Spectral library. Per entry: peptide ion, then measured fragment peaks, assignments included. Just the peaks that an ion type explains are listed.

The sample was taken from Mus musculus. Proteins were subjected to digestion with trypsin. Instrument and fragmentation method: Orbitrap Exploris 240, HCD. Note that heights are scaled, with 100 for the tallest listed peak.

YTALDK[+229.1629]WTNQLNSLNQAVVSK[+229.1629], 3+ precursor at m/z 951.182
136.074 18 immonium Y
159.089 9 immonium W
228.130 6 int LN
230.167 54 intact tag
237.120 7 a2
243.105 27 int NQ
247.104 13 b2-H2O
265.114 8 b2
314.141 13 int NQA
315.161 8 int LNS
318.140 18 b3-H2O
336.150 6 b3
344.151 6 int TNQ
356.188 10 int NQL
376.270 37 y1
463.301 88 y2
562.367 100 y3
657.402 7 int ALDK[+229.1629]
661.434 77 y4
725.867 6 b10²⁺
732.469 59 y5
843.499 11 y6-NH3
860.525 14 y6
921.509 25 b6
957.540 8 y7-NH3
974.567 32 y7
1079.592 8 a7
1107.584 16 b7
1174.680 7 y9
1208.629 10 b8
1288.723 7 y10
1322.672 13 b9
1450.730 11 b10
1563.813 7 b11
Confidence in the match: high, 99%

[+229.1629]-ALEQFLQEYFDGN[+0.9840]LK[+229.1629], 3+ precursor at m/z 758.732
120.079 100 immonium F
136.074 35 immonium Y
230.166 22 intact tag
258.104 14 int EQ
376.270 34 y1
414.285 16 b2
489.352 53 y2
543.325 34 b3
604.378 9 y3
643.388 20 y4-H2O
661.397 33 y4
671.382 87 b4
776.422 23 y5
790.453 18 a5
818.447 77 b5
923.487 23 y6
931.529 25 b6
1059.587 11 b7
1086.552 9 y7
1188.635 7 b8
Confidence in the match: high, 99%

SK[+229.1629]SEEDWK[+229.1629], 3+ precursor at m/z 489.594
159.089 40 immonium W
189.084 13 int SE-CO
199.068 11 int SE-H2O
217.079 15 int SE
230.167 87 intact tag
273.164 12 y2-NH3²⁺
359.244 5 y1-NH3
376.270 100 y1
417.295 5 a2
427.280 5 b2-H2O
445.290 58 b2
504.327 10 a3
514.310 14 b3-H2O
532.321 27 b3
562.346 57 y2
633.366 12 a4
661.361 16 b4
677.371 28 y3
788.401 8 y4-H2O
790.400 6 b5
806.411 17 y4
905.427 12 b6
Confidence in the match: high, 99%

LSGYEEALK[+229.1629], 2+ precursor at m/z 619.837
136.074 92 immonium Y
173.126 16 a2
183.110 11 b2-H2O
193.094 36 int GY-CO
201.084 5 int EA
201.120 14 b2
221.089 15 int GY
230.167 59 intact tag
240.131 28 b3-H2O
241.078 5 int EE-H2O
258.141 8 b3
259.089 8 int EE
265.115 6 int YE-CO
290.109 6 int SGY-H2O
293.109 11 int YE
308.120 10 int SGY
330.125 4 int EEA
376.270 100 y1
437.160 5 int SGYE
489.352 77 y2
560.388 78 y3
671.419 16 y4-H2O
689.428 71 y4
800.457 13 y5-H2O
818.468 54 y5
981.526 7 y6
1038.549 8 y7
1125.582 5 y8
Confidence in the match: high, 99%